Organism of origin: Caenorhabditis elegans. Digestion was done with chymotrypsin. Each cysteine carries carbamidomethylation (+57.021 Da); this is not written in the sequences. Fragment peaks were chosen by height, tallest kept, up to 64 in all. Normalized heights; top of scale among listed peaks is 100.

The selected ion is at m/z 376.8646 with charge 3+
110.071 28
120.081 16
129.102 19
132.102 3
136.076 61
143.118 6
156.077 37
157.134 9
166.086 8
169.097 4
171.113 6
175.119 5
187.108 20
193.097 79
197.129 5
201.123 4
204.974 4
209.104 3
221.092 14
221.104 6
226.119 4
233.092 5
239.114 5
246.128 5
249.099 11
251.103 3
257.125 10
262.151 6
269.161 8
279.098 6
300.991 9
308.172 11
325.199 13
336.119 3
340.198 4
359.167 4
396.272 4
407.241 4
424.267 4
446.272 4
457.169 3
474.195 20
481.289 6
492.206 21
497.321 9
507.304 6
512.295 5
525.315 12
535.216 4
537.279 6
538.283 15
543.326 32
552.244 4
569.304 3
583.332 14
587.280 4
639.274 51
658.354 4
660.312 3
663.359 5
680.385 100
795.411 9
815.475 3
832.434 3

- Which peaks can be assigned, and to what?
  156.08: y1+, 257.13: y2+, 512.30: y4+, 583.33: y5+, 680.39: y6+, 795.41: y7+, 171.11: b2+, 239.11: y2-H2O+, 663.36: y6-NH3+, 143.12: a2+, 325.20: internal PAR, 336.12: internal GYD, 424.27: internal PARV, 525.32: internal PARVT, 110.07: imm H, 136.08: imm Y

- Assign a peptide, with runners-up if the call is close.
  LGYDPARVTH
Reliability: confident, 99%

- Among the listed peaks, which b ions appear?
  b2.

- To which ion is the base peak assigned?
  The peak at m/z 680.385 is y6+: the last 6 residues (PARVTH), charge 1+.